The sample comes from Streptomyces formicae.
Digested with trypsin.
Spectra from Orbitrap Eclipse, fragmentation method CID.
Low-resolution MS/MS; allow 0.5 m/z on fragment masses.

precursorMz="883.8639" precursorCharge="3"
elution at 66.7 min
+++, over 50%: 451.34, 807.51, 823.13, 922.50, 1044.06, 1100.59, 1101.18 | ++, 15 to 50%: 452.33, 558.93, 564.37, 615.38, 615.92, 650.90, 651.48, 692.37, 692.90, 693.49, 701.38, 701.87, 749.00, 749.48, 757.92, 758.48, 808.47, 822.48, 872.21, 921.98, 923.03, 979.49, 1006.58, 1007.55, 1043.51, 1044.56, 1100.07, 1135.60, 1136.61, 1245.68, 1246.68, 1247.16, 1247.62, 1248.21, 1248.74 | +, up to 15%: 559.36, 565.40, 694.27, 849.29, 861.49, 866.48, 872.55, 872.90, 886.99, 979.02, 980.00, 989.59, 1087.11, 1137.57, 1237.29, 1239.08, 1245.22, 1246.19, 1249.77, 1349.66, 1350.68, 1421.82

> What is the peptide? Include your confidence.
{"(tmtpro)-K(tmtpro)IHEIATIEQANEIK(tmtpro)": 0.99}

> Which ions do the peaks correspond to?
451.34 -> y1; 452.33 -> y1 M+1; 558.93 -> b4++; 564.37 -> y2; 565.40 -> y2 M+1; 615.38 -> b5++ or b11+++; 650.90 -> b6++; 693.49 -> y3; 701.38 -> b7++; 749.00 -> b8-H2O++; 757.92 -> b8++; 807.51 -> y4; 808.47 -> y4 M+1; 822.48 -> b9++; 861.49 -> y5-NH3; 886.99 -> b10++; 922.50 -> b11++; 979.49 -> b12++; 989.59 -> y6-NH3; 1006.58 -> y6; 1044.06 -> b13++; 1100.59 -> b14++; 1135.60 -> y7; 1136.61 -> y7 M+1; 1248.74 -> y8; 1249.77 -> y8 M+1; 1349.66 -> y9

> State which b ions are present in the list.
b4, b6, b7, b8, b9, b10, b11, b12, b13 and b14.

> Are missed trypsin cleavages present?
1 skipped, after K1.

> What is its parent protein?
Large ribosomal subunit protein bL9 (rplI, A0A291QBQ0), residues 55 to 69.

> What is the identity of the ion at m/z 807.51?
m/z: 807.51 | Ion: y4 | Description: the last 4 residues (NEIK), charge 1+